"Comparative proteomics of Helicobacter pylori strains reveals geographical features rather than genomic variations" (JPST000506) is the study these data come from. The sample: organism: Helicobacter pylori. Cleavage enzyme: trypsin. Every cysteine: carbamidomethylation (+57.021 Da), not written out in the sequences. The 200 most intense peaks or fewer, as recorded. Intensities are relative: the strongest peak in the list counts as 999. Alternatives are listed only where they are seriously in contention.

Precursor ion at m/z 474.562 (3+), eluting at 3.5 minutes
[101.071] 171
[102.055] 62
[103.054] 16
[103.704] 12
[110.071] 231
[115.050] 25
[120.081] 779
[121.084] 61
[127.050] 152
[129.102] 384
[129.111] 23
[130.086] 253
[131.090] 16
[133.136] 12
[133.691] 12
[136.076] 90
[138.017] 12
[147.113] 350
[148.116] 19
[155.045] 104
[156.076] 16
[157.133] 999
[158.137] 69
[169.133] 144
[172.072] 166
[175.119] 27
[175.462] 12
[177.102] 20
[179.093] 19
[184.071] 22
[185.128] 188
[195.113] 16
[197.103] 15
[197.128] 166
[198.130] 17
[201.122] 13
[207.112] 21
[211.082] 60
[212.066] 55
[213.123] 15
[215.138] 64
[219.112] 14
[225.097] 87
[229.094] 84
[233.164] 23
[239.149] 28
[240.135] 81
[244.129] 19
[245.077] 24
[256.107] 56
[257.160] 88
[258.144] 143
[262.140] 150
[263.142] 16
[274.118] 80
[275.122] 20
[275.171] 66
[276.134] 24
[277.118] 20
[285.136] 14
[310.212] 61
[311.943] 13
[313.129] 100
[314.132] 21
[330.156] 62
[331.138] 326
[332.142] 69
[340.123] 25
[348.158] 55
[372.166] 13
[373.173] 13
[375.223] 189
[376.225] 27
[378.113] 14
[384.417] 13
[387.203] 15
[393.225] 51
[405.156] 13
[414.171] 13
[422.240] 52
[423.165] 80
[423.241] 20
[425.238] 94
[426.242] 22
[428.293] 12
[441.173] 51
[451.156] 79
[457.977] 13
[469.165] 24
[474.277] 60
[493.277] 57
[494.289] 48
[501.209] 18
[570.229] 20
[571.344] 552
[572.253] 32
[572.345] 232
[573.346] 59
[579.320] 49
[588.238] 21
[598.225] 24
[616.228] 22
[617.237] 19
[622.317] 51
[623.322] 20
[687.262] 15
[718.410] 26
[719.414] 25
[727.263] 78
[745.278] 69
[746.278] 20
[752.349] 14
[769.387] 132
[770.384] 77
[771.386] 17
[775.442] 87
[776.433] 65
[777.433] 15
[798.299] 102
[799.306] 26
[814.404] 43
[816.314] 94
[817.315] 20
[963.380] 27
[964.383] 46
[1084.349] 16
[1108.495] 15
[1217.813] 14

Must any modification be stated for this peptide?
No reportable modification.

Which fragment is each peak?
y1 at 147.11; y2 at 275.17; y3 at 422.24; y4 at 493.28; y5 at 622.32; y6 at 769.39; y9 at 1108.50; b2 at 185.13; y1-18 at 129.10; y1-17 at 130.09; y2-18 at 257.16; y2-17 at 258.14; a2 at 157.13; int. DSH at 340.12; int. SHF at 372.17; int. EDSH at 469.17; int. SHFE at 501.21; immonium Q at 101.07; immonium E at 102.06; immonium H at 110.07; immonium F at 120.08; immonium F isotope at 121.08; y1-17 isotope at 131.09; y1 isotope at 148.12; a2 isotope at 158.14; y3 isotope at 423.24; y5 isotope at 623.32; y6 isotope at 770.38; y6 2nd isotope at 771.39

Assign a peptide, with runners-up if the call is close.
ALEDSHFEAFQK
Assignment confidence: firm

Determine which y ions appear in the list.
y1, y2, y3, y4, y5, y6 and y9.

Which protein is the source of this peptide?
Transcription termination/antitermination protein NusA (nusA, P55977, Helicobacter pylori), residues 123 to 134.

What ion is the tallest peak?
Identity of m/z 157.133: a2 - the first 2 residues (AL), charge 1+, minus CO.